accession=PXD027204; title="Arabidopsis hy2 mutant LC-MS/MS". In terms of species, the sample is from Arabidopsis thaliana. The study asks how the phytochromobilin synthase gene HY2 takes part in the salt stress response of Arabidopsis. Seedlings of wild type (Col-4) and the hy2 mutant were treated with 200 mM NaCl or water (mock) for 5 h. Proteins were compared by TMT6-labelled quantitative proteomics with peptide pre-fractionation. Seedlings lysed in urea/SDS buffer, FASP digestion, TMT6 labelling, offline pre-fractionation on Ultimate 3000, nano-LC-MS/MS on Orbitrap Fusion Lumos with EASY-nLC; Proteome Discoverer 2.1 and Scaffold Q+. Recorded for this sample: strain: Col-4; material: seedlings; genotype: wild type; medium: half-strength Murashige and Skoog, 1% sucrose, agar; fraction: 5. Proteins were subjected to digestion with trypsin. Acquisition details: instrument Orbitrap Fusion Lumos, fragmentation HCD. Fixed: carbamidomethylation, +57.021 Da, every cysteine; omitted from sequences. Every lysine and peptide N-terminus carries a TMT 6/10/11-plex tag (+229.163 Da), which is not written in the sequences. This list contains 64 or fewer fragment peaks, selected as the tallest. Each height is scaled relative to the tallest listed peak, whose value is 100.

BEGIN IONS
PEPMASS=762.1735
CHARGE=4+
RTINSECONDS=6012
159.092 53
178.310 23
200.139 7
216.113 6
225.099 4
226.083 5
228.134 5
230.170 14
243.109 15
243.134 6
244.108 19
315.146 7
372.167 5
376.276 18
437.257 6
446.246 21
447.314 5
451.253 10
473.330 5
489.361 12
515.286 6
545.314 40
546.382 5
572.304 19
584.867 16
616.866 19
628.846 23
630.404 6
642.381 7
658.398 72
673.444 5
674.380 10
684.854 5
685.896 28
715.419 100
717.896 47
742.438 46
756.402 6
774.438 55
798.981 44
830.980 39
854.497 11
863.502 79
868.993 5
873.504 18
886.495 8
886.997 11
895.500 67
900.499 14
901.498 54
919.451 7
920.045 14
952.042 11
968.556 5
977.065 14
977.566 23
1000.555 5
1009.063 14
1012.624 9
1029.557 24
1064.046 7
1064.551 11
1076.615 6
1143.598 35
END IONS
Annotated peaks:
159.092,W immonium
200.139,int. NI-CO
216.113,int. GW-CO
228.134,int. NI
230.170,tag ion
243.109,int. QN
243.134,int. IE
244.108,int. GW
315.146,int. WQ
372.167,int. GWQ
376.276,y1+
446.246,b2+
489.361,y2+
545.314,b3+
584.867,y8-CH4SO++
616.866,y8++
630.404,a4+
642.381,y9-CH4SO++
658.398,b4+
673.444,y4-CH4SO+
674.380,y9++
685.896,y10-CH4SO++
715.419,b5+
717.896,y10++
742.438,y11-CH4SO++
774.438,y11++
798.981,y12-CH4SO++
830.980,y12++
863.502,y13-CH4SO++
873.504,a6+
886.495,y13-H2O++
886.997,y13-H2O++ isotope
895.500,y13++
901.498,b6+
920.045,y14-CH4SO++
952.042,y14++
977.065,y15-CH4SO++
977.566,y15-CH4SO++ isotope
1000.555,y15-NH3++
1009.063,y15++
1012.624,y7-CH4SO+
1029.557,b7+
1076.615,y7+
1143.598,b8+
Possible peptides:
#1 TDVIGWQNIELISDRPLETM[Oxidation]LK (confidence 0.99)
Modified residues: oxidation on M20 | Error: +0.9 ppm | Share of listed intensity explained: 86% | Bond coverage: 16 of 21 | Measured neutral mass: 3044.665 Da